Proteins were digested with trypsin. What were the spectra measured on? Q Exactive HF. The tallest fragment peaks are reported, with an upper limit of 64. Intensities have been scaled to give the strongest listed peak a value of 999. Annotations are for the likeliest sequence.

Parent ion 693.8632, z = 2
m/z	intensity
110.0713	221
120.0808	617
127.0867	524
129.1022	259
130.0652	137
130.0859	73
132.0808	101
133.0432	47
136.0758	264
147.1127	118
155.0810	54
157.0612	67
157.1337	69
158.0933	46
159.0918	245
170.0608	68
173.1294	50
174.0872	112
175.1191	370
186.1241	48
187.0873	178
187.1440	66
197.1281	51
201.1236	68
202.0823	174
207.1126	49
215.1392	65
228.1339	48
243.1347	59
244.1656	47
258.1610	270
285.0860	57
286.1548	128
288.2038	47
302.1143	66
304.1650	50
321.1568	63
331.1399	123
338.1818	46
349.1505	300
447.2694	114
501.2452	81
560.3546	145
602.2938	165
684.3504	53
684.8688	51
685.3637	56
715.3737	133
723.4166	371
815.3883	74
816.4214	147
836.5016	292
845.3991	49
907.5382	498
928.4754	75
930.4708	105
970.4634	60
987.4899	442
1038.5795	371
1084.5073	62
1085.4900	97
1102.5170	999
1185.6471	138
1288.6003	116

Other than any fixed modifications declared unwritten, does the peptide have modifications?
No reportable modification.

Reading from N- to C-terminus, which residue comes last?
Arginine, written R.

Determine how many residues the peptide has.
Residues: 12.

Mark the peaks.
175.1191,y1
447.2694,y4
560.3546,y5
723.4166,y6
836.5016,y7
907.5382,y8
1038.5795,y9
1185.6471,y10
202.0823,b2
349.1505,b3
158.0933,y1-NH3
331.1399,b3-H2O
174.0872,a2
321.1568,a3
173.1294,internal LS-CO
186.1241,internal KG
201.1236,internal LS
120.0808,imm(F)
136.0758,imm(Y)

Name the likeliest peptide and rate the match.
1) NSFMALYLSKGR [99%]

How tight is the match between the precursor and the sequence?
The m/z calculates to 693.8636, so the error is -0.5 ppm.

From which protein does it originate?
Laminin subunit alpha-3 (LAMA3, Q16787), residues 3032 to 3043.